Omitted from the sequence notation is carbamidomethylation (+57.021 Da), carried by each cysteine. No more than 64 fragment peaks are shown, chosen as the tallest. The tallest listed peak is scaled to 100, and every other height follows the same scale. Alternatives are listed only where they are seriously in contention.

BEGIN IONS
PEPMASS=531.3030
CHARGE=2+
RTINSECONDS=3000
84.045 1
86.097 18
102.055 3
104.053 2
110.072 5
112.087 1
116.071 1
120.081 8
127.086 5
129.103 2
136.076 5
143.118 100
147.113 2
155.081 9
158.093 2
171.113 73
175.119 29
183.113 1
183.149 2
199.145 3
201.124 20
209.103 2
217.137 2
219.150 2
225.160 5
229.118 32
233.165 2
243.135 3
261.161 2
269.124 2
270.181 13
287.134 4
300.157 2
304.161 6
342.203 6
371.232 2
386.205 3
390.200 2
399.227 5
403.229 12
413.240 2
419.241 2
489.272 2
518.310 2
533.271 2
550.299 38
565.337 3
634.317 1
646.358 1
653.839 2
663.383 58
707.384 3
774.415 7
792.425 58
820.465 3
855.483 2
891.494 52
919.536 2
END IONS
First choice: AVVELFVER
Conf.: high
Mods: none
Precursor error: -0.2 ppm
Cleavages seen: 7 of 8
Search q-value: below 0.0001
Taxon: Frankia alni
Measured neutral mass: 1060.591 Da
Stretches of unproven order: A1-V2
Labelled peaks: 143.118 [a2], 171.113 [b2], 663.383 [y5], 792.425 [y6], 891.494 [y7], 550.299 [y4], 229.118 [int(VE)], 175.119 [y1], 201.124 [int(VE-CO)], 86.097 [imm L/I], 270.181 [b3], 403.229 [y3], 120.081 [imm F], 774.415 [y6-H2O], 342.203 [int(VEL)], 304.161 [y2], 399.227 [b4], 287.134 [y2-NH3], 386.205 [y3-NH3], 199.145 [int(VV)], 102.055 [imm E], 243.135 [int(EL)], 489.272 [int(VELF)], 533.271 [y4-NH3], 261.161 [int(LF)], 158.093 [y1-NH3], 371.232 [a4], 233.165 [int(LF-CO)], 390.200 [int(ELF)], 112.087 [imm R-NH3], 84.045 [imm E-H2O], 646.358 [y5-NH3]

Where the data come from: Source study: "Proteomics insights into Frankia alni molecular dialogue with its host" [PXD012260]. The sample was sourced from Frankia alni ACN14a. Conditions of this sample: strain: ACN14a. Cleaved with trypsin. Measurements were performed with Q Exactive as the instrument.